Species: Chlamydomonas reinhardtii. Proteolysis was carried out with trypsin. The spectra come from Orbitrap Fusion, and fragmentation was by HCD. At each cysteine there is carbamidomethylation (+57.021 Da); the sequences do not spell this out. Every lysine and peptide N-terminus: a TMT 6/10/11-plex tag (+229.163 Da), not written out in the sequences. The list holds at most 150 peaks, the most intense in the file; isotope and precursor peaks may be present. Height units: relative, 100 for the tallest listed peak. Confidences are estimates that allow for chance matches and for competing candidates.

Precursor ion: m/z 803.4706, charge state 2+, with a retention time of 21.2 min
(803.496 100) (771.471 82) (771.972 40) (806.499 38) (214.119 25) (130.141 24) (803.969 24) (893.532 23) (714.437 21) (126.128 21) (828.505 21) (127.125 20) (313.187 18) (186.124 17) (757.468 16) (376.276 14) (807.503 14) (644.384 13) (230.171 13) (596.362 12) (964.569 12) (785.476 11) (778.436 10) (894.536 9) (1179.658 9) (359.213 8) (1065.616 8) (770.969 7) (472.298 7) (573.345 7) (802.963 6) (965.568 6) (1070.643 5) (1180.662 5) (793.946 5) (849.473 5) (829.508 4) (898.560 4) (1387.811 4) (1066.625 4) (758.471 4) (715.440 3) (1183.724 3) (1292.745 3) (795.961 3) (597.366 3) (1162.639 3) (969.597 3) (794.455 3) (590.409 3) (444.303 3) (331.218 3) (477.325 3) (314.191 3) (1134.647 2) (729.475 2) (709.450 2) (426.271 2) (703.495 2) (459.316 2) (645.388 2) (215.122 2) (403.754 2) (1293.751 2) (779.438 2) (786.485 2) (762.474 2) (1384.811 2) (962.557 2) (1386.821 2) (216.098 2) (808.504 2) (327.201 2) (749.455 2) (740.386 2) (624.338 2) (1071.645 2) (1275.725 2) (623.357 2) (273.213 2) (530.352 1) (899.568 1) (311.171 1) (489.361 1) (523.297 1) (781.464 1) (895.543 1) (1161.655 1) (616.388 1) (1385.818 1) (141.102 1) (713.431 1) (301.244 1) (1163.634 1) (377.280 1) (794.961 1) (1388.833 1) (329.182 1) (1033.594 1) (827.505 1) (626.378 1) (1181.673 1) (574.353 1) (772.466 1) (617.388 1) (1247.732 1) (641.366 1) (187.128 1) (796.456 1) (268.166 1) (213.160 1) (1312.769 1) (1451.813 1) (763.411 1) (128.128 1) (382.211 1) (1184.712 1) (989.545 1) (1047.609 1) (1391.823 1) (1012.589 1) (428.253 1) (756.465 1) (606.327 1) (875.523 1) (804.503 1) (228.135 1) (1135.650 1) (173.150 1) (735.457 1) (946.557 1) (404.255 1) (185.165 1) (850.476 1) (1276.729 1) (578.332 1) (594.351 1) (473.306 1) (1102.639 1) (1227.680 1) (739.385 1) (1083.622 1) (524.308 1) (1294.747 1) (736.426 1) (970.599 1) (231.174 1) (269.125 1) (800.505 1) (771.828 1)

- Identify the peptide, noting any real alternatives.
  - EITALAPSAM(+15.99)K (confidence 99%)

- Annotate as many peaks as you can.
  771.471 (parent-CH4SO^2+); 771.972 (parent-CH4SO^2+ isotope); 130.141 (tag reporter); 714.437 (y5-CH4SO); 126.128 (tag reporter); 828.505 (b6); 127.125 (tag reporter); 757.468 (b5); 376.276 (y1); 644.384 (b4); 230.171 (tag ion); 785.476 (y6-CH4SO); 778.436 (y5); 359.213 (b1); 1065.616 (b9-H2O); 472.298 (b2); 573.345 (b3); 1070.643 (y9-CH4SO); 849.473 (y6); 829.508 (b6 isotope); 898.560 (y7-CH4SO); 1066.625 (b9-H2O isotope); 758.471 (b5 isotope); 715.440 (y5-CH4SO isotope); 1183.724 (y10-CH4SO); 969.597 (y8-CH4SO); 444.303 (a2); 331.218 (a1); 1134.647 (y9); 729.475 (a5); 459.316 (y2-CH4SO); 645.388 (b4 isotope); 779.438 (y5 isotope); 786.485 (y6-CH4SO isotope); 962.557 (y7); 1071.645 (y9-CH4SO isotope); 530.352 (y3-CH4SO); 899.568 (y7-CH4SO isotope); 616.388 (a4); 377.280 (y1 isotope); 1033.594 (y8); 626.378 (b4-H2O); 574.353 (b3 isotope); 617.388 (y4-CH4SO); 1247.732 (y10); 128.128 (tag reporter); 1012.589 (b8); 1135.650 (y9 isotope); 850.476 (y6 isotope); 594.351 (y3); 473.306 (b2 isotope); 1083.622 (b9); 970.599 (y8-CH4SO isotope); 231.174 (tag ion isotope); 800.505 (a6)

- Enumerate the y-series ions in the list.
  y1, y3, y5, y6, y7, y8, y9 and y10.

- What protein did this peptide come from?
  Actin (P53498), residues 318 to 328.

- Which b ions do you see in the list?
  b1, b2, b3, b4, b5, b6, b8 and b9.